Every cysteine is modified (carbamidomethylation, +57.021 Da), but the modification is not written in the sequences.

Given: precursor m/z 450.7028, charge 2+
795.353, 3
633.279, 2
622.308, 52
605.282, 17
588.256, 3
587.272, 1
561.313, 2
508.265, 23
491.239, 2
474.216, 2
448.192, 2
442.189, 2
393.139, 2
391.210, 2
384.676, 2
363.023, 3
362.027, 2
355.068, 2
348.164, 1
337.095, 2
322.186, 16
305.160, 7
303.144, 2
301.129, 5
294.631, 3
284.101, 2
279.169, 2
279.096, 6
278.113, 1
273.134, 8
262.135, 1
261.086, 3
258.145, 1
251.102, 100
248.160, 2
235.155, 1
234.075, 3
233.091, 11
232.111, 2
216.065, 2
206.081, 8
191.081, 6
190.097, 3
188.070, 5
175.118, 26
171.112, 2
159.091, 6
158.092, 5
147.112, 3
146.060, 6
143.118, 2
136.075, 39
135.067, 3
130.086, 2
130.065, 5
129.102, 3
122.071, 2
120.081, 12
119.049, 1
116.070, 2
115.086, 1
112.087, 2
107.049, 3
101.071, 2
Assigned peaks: y1 +R 175.118 | y2 +F 322.186 | y3 +W 508.265 | y4 +N 622.308 | b2 +N[Deamidated]Y 279.096 | b3 +N 393.139 | y1-NH3 158.092 | y2-NH3 305.160 | y3-NH3 491.239 | y4-NH3 605.282 | y4-NH3++ 303.144 | y5-NH3++ 384.676 | b2-H2O 261.086 | a2 251.102 | p-NH3++ 442.189 | internal NW-CO 273.134 | internal YN 278.113 | internal NW 301.129 | imm(R-NH3) 112.087 | imm(F) 120.081 | imm(Y) 136.075 | imm(W) 159.091
Hits: {"N[Deamidated]YNWFR": "very likely"}
Modified residues: deamidation on N1; Precursor error: -1.7 ppm; Bonds covered: 4 of 5; Measured neutral mass: 899.391 Da

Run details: The sample derives from Homo sapiens. Sample details: run type: fraction series; strain: HCCLM3; material: cells; health: hepatocellular carcinoma; method: Q Exactive, data-dependent LC-MS/MS. Frag. method: HCD.